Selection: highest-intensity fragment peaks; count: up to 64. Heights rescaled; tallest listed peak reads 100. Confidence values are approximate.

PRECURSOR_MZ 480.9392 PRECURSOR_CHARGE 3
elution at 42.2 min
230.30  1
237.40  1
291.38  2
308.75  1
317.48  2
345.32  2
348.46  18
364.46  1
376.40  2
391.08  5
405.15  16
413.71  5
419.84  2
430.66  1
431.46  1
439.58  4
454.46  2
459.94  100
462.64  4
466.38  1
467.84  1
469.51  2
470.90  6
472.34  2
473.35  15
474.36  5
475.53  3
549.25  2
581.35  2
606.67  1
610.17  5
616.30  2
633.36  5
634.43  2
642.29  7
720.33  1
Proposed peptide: [TMT6plex]-DVHNLC[Carbamidomethyl]PK[TMT6plex] - almost certain, 99%
Molecular formula: C57[13C]8H107N15[15N]2O17S
Mass error: -0.2 ppm
Explained intensity: 29%
Backbone bonds with an ion: 5 of 7
Source protein: Transcription initiation factor TFIID subunit 2 (TAF2, Q6P1X5)
Protein positions: 762-769
Order not shown by the fragments: D1-H3
Ions assigned: b3^2 = 291.38, b4^2 = 348.46, y1 = 376.40, b5^2 = 405.15, y2 = 473.35, y2 13C = 474.36, b3 = 581.35, y3-17 = 616.30, y3 = 633.36, y3 13C = 634.43

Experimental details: The specimen is from Homo sapiens. Sample details: run type: fraction series; material: hiPSC-derived pancreatic endocrine cells and adult pancreatic islets (mixed in TMT pool); extract: basic pH reversed-phase peptide fraction. Protease used: trypsin. Instrument: Orbitrap Fusion (fragmentation by CID). Expect fragment mass errors of up to 0.5 m/z.